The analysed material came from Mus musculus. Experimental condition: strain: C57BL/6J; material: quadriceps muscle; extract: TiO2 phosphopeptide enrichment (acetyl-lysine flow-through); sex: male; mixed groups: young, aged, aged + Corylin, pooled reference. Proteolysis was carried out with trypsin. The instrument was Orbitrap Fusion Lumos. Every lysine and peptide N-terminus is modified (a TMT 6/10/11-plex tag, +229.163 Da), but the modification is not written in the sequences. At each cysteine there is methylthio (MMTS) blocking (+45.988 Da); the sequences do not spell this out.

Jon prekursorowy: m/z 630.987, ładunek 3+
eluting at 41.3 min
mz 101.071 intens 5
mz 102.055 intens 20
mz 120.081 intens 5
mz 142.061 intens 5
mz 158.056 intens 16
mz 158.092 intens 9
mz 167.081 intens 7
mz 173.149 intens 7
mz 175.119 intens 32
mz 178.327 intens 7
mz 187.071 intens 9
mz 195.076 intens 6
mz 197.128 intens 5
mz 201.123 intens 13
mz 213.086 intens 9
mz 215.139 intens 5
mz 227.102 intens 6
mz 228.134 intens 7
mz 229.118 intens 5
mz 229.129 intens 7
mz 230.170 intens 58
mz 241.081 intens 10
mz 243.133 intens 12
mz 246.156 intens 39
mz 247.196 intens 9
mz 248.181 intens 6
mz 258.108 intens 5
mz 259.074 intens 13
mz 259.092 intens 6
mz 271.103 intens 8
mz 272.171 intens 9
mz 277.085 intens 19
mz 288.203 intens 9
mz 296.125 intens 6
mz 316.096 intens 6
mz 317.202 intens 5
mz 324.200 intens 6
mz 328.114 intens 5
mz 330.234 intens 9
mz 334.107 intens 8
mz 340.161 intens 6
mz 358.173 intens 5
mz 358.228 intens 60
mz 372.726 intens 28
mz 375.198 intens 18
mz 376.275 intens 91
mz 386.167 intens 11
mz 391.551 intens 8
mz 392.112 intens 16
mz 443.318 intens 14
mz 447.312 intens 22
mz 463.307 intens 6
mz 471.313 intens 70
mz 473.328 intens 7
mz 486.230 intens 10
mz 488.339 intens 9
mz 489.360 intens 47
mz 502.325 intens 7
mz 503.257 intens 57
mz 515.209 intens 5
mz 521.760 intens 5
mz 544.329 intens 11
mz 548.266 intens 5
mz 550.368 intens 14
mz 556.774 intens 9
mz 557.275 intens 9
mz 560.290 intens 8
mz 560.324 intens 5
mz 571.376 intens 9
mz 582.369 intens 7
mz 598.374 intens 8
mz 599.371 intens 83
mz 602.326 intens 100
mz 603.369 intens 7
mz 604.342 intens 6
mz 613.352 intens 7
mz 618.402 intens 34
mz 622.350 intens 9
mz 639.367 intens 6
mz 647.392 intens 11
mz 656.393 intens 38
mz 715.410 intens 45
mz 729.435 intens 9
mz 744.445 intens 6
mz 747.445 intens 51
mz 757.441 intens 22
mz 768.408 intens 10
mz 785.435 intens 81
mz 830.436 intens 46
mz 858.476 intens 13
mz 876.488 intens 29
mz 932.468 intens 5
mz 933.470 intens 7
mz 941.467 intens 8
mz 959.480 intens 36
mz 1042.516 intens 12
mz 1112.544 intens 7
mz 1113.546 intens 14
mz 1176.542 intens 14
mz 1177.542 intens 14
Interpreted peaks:
175.12 → y1
246.16 → y2
375.20 → y3
503.26 → y4
602.33 → y5
715.41 → y6
830.44 → y7
959.48 → y8
358.23 → b1
471.31 → b2
599.37 → b3
656.39 → b4
785.44 → b5
932.47 → b6
1176.54 → b8
158.09 → y1-NH3
229.13 → y2-NH3
358.17 → y3-NH3
486.23 → y4-NH3
941.47 → y8-H2O
1042.52 → y9-CH4SO
639.37 → b4-NH3
768.41 → b5-NH3
1112.54 → b8-CH4SO
330.23 → a1
443.32 → a2
571.38 → a3
757.44 → a5
187.07 → int GE
201.12 → int DI-CO
228.13 → int VQ
229.12 → int DI
258.11 → int QE
259.07 → int EM(ox)-H2O
277.09 → int EM(ox)
316.10 → int GEM(ox)-H2O
334.11 → int GEM(ox)
392.11 → int M(ox)ED
101.07 → Q immonium
102.06 → E immonium
230.17 → tag ion
1177.54 → b8 M+1
Proposed peptide: QIQGEM(ox)EDIVQEAR
Match confidence: 0.99
Calculated mass: 1889.9356 Da; Bond coverage: 13 of 13; Observed mass: 1889.939 Da; Specificity: one end was not made by the enzyme; Stretches of unproven order: none